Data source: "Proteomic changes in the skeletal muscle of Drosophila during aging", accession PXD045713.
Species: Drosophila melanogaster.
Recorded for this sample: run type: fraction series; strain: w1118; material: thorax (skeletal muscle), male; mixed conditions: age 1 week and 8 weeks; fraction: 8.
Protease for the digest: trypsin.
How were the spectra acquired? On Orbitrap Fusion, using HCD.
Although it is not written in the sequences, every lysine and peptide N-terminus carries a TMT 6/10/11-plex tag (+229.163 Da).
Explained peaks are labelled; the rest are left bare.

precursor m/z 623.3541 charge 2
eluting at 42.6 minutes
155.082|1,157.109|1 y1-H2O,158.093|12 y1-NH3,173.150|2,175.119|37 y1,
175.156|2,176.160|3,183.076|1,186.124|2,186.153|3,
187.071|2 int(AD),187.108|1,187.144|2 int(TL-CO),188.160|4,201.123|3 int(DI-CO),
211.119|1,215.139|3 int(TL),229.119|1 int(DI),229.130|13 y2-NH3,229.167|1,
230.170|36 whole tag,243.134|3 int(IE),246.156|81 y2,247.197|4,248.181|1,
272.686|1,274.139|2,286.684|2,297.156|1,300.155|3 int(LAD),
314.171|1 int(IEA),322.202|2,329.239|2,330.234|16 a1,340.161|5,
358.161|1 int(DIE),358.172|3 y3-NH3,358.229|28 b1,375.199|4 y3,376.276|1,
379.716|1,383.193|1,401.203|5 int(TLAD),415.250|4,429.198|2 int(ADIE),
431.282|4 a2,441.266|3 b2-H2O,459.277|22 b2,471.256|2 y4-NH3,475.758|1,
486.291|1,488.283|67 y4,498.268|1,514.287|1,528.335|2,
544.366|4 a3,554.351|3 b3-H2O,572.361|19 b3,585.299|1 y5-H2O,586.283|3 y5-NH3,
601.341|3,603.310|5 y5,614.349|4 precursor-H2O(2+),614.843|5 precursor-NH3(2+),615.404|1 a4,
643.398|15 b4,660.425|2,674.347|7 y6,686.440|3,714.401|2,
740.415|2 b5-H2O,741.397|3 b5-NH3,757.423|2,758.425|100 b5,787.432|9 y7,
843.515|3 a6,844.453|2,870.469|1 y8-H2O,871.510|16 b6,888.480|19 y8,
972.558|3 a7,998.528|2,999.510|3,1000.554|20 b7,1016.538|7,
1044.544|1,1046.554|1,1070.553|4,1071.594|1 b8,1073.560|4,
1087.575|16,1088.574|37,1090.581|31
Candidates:
1. QTLADIEAR - 0.99
PTMs: only the fixed ones | Precursor error: +0.7 ppm | Explained intensity: 78% | Backbone bonds with an ion: 8 of 8 | Protein: Syntaxin-1A (Syx1A, Q24547) | Organism: Drosophila melanogaster | Precursor neutral mass: 1244.694 Da